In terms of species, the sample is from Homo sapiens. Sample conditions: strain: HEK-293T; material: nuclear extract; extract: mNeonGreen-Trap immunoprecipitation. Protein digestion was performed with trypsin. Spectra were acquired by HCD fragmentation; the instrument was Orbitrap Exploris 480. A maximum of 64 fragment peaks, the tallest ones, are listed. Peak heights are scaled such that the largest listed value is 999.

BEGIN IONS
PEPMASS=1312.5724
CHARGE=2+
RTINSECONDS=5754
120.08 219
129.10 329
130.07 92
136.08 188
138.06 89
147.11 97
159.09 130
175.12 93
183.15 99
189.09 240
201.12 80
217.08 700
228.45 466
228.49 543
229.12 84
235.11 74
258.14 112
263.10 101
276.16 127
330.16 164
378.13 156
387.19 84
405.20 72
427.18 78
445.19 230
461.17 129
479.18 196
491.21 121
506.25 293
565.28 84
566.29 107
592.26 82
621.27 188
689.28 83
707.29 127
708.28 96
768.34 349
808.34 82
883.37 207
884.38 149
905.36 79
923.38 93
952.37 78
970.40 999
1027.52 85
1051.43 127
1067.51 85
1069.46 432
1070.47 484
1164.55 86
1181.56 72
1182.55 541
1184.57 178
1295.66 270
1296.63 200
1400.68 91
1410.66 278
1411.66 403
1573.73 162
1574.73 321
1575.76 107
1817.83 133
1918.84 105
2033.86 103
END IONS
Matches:
1. SELDFDTDQYDILVSDFDTEEK (99%)
Calculated mass: 2623.1337 Da
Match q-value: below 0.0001
Protein: MORC family CW-type zinc finger protein 4 (MORC4, Q8TE76)
Residues: 231-252
Precursor neutral mass: 2623.130 Da
Marked peaks: imm F 120.08, y1-H2O 129.10, imm Y 136.08, y1 147.11, a2 189.09, LD-CO internal 201.12, b2 217.08, LD internal 229.12, DF-CO internal 235.11, y2-H2O 258.14, DF internal 263.10, y2 276.16, b3 330.16, DFD internal 378.13, y3-H2O 387.19, y3 405.20, b4-H2O 427.18, b4 445.19, DFDT internal 479.18, y4 506.25, b5 592.26, y5 621.27, b6-H2O 689.28, b6 707.29, y6 768.34, b7 808.34, y7 883.37, b8-H2O 905.36, y8 970.40, b9 1051.43, y9 1069.46, y9 13C 1070.47, y10-H2O 1164.55, y10 1182.55, y12 1410.66, y12 13C 1411.66, y13 1573.73